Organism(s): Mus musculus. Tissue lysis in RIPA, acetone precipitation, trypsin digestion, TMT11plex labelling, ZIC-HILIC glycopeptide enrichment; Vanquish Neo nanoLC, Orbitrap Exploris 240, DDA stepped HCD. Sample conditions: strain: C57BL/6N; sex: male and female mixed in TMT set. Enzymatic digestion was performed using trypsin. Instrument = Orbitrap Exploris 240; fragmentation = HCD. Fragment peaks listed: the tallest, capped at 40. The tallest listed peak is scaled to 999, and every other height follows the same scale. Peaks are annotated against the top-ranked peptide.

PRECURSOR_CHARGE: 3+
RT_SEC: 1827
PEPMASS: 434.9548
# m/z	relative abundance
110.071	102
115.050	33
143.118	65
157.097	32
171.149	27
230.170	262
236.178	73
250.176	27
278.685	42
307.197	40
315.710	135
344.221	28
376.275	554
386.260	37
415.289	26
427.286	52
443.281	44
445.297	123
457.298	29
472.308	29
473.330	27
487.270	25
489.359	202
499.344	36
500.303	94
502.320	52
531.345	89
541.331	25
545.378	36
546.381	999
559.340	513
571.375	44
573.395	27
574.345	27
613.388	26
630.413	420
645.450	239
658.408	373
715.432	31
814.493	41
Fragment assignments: 546.381 y_3; 376.275 y_1; 559.340 b_4; 630.413 a_5; 658.408 b_5; 230.170 tag ion; 645.450 y_4; 489.359 y_2; 445.297 b_2; 531.345 a_4; 502.320 b_3; 427.286 b_2-H2O; 571.375 internal-K[TMT6plex]GGV; 814.493 b_7; 115.050 internal-GG; 157.097 internal-GV; 472.308 internal-K[TMT6plex]GG; 415.289 internal-K[TMT6plex]G; 541.331 b_4-H2O
Match: SK[TMT6plex]GGVVGIK[TMT6plex]
ID confidence: confident, 99%
Other candidates: none close
PTMs: a TMT 6/10/11-plex tag on K2 and a TMT 6/10/11-plex tag on K9
Elemental formula: C53[13C]8H109N13[15N]2O15
Mass error: -0.8 ppm
Neutral mass: 1301.843 Da